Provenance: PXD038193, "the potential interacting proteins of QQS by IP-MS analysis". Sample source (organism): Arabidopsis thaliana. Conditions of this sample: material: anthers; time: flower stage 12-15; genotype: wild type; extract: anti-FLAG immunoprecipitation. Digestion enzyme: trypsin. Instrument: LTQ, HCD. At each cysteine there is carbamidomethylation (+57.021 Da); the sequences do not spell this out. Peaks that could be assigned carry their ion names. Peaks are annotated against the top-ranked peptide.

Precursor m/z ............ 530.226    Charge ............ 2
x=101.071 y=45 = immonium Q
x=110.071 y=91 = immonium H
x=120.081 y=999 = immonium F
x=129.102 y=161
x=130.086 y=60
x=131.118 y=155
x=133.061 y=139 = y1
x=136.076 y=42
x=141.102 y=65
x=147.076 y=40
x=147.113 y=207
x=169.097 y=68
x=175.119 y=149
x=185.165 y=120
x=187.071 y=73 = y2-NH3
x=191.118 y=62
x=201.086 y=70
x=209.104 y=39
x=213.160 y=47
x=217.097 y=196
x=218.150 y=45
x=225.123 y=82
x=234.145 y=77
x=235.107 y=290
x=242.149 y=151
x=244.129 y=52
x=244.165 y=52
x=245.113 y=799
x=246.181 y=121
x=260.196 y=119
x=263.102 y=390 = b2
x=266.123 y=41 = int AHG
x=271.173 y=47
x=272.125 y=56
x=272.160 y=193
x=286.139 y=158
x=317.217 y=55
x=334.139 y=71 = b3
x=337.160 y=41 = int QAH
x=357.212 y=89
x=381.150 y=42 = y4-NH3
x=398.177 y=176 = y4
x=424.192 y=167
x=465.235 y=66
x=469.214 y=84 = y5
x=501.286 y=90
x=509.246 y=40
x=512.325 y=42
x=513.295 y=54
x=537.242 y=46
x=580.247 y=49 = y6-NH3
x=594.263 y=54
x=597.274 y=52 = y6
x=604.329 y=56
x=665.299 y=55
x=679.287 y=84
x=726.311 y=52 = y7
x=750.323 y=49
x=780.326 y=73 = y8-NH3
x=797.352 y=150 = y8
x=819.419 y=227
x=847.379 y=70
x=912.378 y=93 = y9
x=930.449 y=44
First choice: FDAEQAHGAN
Probability correct: 0.99
Mods: none
Molecular formula: C44H62N14O17
Share of listed intensity explained: 35%
Bonds covered: 7 of 9
Precursor neutral mass: 1058.437 Da
Peptide ends: one end was not made by the enzyme
Residues whose order the peaks leave open: H7-A9